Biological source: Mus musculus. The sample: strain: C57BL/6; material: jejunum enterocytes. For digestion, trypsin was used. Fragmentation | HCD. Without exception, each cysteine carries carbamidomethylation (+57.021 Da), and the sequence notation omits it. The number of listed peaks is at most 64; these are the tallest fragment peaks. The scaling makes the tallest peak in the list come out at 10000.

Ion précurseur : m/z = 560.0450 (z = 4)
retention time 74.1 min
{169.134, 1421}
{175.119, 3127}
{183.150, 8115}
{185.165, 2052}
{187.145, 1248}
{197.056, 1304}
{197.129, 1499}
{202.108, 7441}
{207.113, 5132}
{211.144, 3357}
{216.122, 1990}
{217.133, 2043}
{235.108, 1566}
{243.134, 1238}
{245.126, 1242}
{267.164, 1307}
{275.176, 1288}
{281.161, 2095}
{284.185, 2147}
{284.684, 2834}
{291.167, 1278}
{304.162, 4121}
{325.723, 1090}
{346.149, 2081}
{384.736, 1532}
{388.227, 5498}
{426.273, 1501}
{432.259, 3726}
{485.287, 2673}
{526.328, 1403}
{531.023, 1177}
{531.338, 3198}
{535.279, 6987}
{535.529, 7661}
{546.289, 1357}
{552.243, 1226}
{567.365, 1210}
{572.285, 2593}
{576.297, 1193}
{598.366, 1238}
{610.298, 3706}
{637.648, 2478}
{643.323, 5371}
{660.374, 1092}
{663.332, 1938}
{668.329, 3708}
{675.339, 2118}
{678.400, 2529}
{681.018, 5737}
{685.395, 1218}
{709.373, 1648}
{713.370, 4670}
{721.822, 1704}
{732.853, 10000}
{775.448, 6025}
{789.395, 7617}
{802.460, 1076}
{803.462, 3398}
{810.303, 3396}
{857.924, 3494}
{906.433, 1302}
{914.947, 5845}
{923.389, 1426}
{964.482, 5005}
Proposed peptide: VPIVNHLEFLRDEELEER
Est. probability: 99%
Molecular formula: C99H157N27O32
Theoretical neutral mass: 2236.1488 Da
Error: +0.9 ppm
Source protein: E3 ubiquitin-protein ligase HUWE1 (Huwe1, Q7TMY8)
Protein positions: 2672-2689
Stretches of unproven order: F9-E14, L15-E16
Explained peaks: {"a(2)": 169.134, "y(1)": 175.119, "b(2)": 197.129, "y(2)": 304.162, "y(17)++++": 535.279, "y(17)++++ isotope": 535.529, "y(4)": 546.289, "y(13)+++": 572.285, "y(14)+++": 610.298, "y(15)+++": 643.323, "y(10)++": 668.329, "y(16)+++": 681.018, "y(17)+++": 713.370, "y(11)++": 732.853, "y(12)++": 789.395, "y(13)++": 857.924, "y(14)-NH3++": 906.433, "y(14)++": 914.947, "y(15)++": 964.482}